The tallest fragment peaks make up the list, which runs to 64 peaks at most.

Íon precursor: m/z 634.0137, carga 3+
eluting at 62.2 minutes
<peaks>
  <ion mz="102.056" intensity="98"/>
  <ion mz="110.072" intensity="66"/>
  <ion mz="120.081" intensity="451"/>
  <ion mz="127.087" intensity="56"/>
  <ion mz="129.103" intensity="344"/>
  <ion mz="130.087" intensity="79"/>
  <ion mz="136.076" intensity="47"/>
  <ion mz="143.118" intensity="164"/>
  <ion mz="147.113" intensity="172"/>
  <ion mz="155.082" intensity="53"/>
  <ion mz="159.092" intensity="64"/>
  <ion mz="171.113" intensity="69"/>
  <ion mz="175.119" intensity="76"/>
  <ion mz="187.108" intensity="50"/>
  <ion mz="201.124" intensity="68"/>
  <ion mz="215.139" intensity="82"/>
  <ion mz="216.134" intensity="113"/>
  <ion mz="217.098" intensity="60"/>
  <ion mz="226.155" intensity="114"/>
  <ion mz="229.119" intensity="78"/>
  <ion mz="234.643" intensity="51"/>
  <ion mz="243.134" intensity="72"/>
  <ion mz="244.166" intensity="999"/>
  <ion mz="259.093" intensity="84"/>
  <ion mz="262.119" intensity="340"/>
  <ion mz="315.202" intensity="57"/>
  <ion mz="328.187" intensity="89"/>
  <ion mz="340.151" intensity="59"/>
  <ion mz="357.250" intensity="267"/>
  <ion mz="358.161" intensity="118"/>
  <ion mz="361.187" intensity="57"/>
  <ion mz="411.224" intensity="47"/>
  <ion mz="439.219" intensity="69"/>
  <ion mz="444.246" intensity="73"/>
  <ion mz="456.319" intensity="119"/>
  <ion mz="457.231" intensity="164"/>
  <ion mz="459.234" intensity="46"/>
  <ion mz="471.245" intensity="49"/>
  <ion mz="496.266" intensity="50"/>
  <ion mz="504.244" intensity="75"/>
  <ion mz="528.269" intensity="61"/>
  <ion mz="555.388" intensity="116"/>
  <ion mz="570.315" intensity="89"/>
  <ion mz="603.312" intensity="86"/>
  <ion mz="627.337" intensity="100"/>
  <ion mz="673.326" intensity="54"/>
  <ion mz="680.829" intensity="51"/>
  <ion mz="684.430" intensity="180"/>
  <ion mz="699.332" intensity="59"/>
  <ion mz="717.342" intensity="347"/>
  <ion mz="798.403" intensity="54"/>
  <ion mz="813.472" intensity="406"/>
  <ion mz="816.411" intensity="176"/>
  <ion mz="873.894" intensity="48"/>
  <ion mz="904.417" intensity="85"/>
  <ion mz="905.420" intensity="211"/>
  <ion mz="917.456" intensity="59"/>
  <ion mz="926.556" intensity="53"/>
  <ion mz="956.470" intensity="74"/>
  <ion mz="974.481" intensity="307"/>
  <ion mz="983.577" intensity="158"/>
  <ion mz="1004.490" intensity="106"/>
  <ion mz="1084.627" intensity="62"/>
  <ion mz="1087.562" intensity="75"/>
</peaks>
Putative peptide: SKVEGTDVTGIEEVVIPK
Confidence in the match: very strong
Modified residues: none | Calculated monoisotopic mass: 1899.0201 Da | Error: -0.4 ppm | Bonds covered: 14 of 17 | Observed mass: 1899.019 Da
Peak labels: 102.06 (imm(E)); 129.10 (y1-H2O); 130.09 (y1-NH3); 143.12 (int(GI-CO)); 147.11 (y1); 171.11 (int(GI)); 201.12 (int(VT)); 215.14 (int(IE-CO)); 216.13 (b2); 226.16 (y2-H2O); 229.12 (int(VE)); 243.13 (int(IE)); 244.17 (y2); 259.09 (int(EE)); 315.20 (b3); 328.19 (int(EVV)); 340.15 (int(EEV-H2O)); 357.25 (y3); 358.16 (int(EEV)); 444.25 (b4); 456.32 (y4); 457.23 (int(EEVV)); 459.23 (b9++); 471.25 (int(IEEV)); 555.39 (y5); 673.33 (b13++); 684.43 (y6); 699.33 (b7-H2O); 717.34 (b7); 798.40 (b8-H2O); 813.47 (y7); 816.41 (b8); 917.46 (b9); 926.56 (y8); 956.47 (b10-H2O); 974.48 (b10); 983.58 (y9); 1084.63 (y10); 1087.56 (b11)

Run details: Species of origin: Homo sapiens. The sample: material: bladder tissue; method: LC-MS/MS, Q Exactive HF. Ion dissociation was performed by HCD.